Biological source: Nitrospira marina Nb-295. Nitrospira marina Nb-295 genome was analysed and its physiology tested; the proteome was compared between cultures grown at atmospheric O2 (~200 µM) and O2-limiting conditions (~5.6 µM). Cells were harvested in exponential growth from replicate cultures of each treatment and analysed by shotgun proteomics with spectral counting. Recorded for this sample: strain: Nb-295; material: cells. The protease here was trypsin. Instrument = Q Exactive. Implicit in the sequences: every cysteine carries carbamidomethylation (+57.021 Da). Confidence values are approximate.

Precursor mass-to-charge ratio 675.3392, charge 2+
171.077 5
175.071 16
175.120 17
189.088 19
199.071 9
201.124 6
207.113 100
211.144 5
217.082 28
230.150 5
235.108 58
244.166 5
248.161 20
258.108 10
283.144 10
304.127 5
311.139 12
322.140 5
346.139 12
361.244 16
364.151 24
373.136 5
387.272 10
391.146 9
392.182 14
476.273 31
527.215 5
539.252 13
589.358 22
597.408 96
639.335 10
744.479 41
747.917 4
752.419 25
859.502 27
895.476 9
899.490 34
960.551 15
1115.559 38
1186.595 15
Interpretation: no confident match
Neutral mass: 1348.664 Da